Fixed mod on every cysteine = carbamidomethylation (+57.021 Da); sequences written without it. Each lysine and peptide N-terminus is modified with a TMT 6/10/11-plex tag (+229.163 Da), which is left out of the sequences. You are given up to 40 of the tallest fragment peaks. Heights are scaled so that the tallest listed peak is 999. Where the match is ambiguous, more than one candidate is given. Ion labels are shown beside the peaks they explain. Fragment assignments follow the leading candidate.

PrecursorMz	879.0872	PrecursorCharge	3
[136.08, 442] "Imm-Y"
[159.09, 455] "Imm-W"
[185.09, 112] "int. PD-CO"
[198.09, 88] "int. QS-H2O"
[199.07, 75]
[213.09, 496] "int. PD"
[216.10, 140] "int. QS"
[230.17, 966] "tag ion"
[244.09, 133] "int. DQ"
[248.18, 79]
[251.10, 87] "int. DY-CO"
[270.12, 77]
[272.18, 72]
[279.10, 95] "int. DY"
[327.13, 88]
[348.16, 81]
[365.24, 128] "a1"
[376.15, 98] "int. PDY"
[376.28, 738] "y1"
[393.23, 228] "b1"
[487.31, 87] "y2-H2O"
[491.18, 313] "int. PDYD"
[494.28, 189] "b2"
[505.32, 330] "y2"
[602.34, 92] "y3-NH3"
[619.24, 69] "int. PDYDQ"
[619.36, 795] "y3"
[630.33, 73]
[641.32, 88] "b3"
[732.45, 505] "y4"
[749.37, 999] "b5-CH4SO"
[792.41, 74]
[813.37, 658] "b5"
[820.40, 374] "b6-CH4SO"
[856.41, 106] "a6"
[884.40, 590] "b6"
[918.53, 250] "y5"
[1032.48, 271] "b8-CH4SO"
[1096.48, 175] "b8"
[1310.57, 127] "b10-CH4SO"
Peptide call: YTM[Oxidation]GDAPDYDQSQWLNEK
How sure: firm
Modified residues: oxidation on M3
Calculated monoisotopic mass: 2634.2314 Da
Protein match: Glutathione S-transferase Mu 7 (Gstm7, Q80W21)
Residues: 33-50
Taxon: Mus musculus
Order taken from the database: G4-D5, P7-D8, Y9-Q13

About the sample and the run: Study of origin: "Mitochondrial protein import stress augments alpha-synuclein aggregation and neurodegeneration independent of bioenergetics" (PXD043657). The analysed material came from Mus musculus. Peptides were generated by digestion with trypsin. For these measurements the instrument was Orbitrap Fusion Lumos.